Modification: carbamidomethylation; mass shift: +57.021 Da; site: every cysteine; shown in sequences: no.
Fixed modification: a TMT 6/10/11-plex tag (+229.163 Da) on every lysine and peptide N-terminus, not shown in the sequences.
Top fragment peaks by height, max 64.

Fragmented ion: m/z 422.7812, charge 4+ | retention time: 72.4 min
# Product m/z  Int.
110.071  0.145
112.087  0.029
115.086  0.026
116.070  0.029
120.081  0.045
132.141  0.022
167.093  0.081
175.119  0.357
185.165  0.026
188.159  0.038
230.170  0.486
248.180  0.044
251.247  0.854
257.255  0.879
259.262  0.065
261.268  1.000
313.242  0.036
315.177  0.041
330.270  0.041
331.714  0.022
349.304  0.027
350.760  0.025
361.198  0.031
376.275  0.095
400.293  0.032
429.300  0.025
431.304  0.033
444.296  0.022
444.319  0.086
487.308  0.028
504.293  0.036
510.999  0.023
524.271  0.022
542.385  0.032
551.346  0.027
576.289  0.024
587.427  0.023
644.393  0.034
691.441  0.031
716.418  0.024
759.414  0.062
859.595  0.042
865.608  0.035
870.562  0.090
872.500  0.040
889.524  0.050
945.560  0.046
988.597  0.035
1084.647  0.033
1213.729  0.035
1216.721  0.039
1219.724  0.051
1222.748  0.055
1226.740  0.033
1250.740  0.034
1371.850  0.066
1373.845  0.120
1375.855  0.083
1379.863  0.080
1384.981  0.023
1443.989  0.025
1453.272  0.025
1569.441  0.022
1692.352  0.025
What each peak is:
112.087	immonium R-NH3
175.119	y1
230.170	intact tag
350.760	b2^2+
400.293	b3^2+
551.346	y7^2+
587.427	b1
644.393	y3-NH3
759.414	y4-NH3
872.500	y5-NH3
889.524	y5
988.597	y6
1084.647	y7-NH3
Candidate: KIVLDKER [0.90]
Calculated mass: 1687.0965 Da; Error: -0.5 ppm; Explained intensity: 20%; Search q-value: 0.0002; Taxon: Mytilus galloprovincialis; Neutral mass: 1687.096 Da; Residues whose order the peaks leave open: L4-E7

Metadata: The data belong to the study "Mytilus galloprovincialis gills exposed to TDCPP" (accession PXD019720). The sample was obtained from Mytilus galloprovincialis. Gill proteins extracted in urea/thiourea/CHAPS, pooled (4 gills), acetone-precipitated, reduced, alkylated, trypsin-digested, TMT6plex-labelled, high-pH reversed-phase fractionated (8 fractions); nanoLC-MS/MS on an LTQ Orbitrap Elite. Proteolysis was carried out with trypsin. The measurements were made on LTQ Orbitrap Elite.